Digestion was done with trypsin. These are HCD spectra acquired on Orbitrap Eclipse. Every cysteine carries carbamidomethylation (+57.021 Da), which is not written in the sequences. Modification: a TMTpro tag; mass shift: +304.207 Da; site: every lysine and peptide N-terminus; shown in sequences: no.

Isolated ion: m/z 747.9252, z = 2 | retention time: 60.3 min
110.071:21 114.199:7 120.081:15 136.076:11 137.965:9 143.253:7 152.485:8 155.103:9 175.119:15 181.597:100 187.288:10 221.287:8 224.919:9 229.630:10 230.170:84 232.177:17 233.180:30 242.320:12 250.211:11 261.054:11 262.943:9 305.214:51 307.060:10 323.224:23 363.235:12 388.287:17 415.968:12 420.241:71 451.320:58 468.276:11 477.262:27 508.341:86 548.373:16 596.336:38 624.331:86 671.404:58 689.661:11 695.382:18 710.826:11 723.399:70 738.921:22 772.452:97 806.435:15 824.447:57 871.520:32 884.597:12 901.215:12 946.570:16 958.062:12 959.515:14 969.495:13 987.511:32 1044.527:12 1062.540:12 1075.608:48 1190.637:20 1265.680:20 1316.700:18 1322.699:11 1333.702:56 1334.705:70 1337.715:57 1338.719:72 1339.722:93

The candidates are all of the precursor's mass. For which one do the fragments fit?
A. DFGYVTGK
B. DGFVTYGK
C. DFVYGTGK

Answer B: DGFVTYGK. Tally of matched b and y ions: 8 for A, 13 for B and 6 for C.

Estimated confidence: very strong
Explained peaks: {"120.08": "immonium F", "136.08": "immonium Y", "305.21": "intact tag", "420.24": "b1+", "451.32": "y1+", "477.26": "b2+", "508.34": "y2+", "596.34": "a3+", "624.33": "b3+", "671.40": "y3+", "723.40": "b4+", "738.92": "prec-H2O++", "772.45": "y4+", "806.44": "b5-H2O+", "824.45": "b5+", "871.52": "y5+", "959.52": "a6+", "969.50": "b6-H2O+", "987.51": "b6+", "1044.53": "b7+", "1075.61": "y7+"}